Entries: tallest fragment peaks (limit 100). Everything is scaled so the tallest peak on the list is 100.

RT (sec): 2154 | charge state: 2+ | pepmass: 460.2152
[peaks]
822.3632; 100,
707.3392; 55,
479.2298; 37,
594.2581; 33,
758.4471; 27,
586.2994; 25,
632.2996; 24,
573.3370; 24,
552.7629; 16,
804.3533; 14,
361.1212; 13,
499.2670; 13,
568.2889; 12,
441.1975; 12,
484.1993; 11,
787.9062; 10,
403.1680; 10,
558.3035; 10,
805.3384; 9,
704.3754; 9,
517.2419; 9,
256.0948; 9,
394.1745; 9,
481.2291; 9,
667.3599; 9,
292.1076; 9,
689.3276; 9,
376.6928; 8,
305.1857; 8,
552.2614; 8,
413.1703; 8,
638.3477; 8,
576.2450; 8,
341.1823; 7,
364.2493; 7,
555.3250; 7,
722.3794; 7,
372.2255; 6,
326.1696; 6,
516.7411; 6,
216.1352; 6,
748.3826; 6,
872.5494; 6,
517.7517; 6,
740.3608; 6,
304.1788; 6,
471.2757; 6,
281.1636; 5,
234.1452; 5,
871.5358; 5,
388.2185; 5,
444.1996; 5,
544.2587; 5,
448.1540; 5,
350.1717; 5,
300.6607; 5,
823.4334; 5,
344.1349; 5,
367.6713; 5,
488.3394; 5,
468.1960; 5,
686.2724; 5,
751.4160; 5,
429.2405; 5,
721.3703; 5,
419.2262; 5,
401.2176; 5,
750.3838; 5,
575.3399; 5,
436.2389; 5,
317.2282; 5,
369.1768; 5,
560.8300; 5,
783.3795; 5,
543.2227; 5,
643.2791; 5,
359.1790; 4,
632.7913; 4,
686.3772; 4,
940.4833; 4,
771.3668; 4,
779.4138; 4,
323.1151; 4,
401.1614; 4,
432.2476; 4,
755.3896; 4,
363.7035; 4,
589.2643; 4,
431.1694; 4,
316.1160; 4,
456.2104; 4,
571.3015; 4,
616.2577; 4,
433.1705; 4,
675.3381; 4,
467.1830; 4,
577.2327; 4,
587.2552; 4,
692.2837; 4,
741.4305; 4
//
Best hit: PDLDC[Propionamide]ASK (almost certain, 99%)
Modifications: propionamide on C5; Formula: C37H62N10O15S; Mass error: +4.5 ppm; Explained intensity: 35%; Cleavages seen: 6 of 7; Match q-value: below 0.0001; Protein's organism: Homo sapiens; Measured neutral mass: 918.416 Da; Order not shown by the fragments: S7-K8
Ions assigned: y2-H2O+ at 216.1352; y2+ at 234.1452; y3+ at 305.1857; b3+ at 326.1696; y7-NH3++ at 403.1680; b4+ at 441.1975; y4+ at 479.2298; y5-H2O+ at 576.2450; y5-NH3+ at 577.2327; y5+ at 594.2581; b6+ at 686.2724; y6-H2O+ at 689.3276; y6+ at 707.3392; y7-H2O+ at 804.3533; y7-NH3+ at 805.3384; y7+ at 822.3632

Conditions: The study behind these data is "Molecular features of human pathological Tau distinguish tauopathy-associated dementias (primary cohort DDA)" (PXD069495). The sample was obtained from Homo sapiens. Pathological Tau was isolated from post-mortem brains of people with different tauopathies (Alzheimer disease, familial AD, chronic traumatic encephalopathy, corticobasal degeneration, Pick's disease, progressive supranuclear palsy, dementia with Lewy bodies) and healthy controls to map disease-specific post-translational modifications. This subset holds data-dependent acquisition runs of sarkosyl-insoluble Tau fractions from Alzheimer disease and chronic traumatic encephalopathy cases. The sample: material: cerebral cortex; clinical group: chronic traumatic encephalopathy; extract: sarkosyl-insoluble fraction. Proteolysis was carried out with trypsin. Spectra from timsTOF Pro.